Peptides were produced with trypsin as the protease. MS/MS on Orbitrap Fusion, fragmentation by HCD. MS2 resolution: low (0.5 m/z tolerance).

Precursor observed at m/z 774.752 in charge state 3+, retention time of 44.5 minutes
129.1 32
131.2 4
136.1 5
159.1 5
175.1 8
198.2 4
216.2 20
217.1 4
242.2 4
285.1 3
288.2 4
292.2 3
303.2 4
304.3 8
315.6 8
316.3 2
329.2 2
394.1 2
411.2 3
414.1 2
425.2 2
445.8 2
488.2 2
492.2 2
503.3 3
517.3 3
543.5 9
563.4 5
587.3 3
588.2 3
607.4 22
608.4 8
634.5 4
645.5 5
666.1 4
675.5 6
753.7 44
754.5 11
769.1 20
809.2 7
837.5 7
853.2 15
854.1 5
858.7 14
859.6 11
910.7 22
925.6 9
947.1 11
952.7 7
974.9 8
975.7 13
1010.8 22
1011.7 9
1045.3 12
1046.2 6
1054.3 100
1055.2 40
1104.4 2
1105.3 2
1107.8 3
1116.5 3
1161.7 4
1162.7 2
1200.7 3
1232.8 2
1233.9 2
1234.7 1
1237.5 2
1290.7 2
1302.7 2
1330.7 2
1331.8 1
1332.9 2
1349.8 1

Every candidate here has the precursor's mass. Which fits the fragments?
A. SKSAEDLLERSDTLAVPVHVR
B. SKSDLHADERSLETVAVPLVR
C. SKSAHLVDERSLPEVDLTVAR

Answer: A
Matched b and y ion counts: 19 for A, 11 for B and 7 for C.

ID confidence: very high
Ion assignments: 175.1 -> y1; 198.2 -> b2-H2O; 216.2 -> b2; 285.1 -> b3-H2O; 303.2 -> b3; 304.3 -> y5^2; 411.2 -> y3; 503.3 -> b5; 607.4 -> y5; 608.4 -> y5+i; 675.5 -> y12^2; 769.1 -> precursor-H2O^3; 853.2 -> y15^2; 858.7 -> b16^2; 910.7 -> y16^2; 1010.8 -> y18^2; 1045.3 -> y19-H2O^2; 1054.3 -> y19^2; 1349.8 -> y12